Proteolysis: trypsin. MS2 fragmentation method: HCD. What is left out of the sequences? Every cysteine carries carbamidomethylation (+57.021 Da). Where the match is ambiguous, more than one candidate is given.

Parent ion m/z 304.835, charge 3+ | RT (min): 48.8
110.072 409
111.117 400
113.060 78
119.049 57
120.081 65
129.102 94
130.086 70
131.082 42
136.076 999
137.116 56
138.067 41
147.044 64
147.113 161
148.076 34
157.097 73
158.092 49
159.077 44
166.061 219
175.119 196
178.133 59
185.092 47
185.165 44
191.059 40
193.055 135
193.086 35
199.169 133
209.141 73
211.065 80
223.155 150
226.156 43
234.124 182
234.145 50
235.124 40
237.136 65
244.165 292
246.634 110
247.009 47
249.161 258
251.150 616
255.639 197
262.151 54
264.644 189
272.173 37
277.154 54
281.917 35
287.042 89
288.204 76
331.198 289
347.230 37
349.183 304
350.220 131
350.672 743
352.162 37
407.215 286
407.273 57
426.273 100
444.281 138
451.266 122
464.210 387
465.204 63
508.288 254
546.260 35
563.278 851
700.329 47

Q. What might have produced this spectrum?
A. VLHVDSSR
Probability: 99%

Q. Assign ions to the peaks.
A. 563.278 = y5 | 350.672 = y6^2 | 110.072 = imm(H) | 464.210 = y4 | 349.183 = y3 | 407.215 = y7^2 | 175.119 = y1 | 350.220 = b3 | 262.151 = y2 | 158.092 = y1-NH3 | 185.165 = a2 | 352.162 = int HVD

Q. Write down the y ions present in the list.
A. y1, y2, y3, y4, y5, y6 and y7.

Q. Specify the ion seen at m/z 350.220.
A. The identity of the m/z 350.220 peak is b3: the first 3 residues (VLH), charge 1+.

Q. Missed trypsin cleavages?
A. Missed cleavages: none.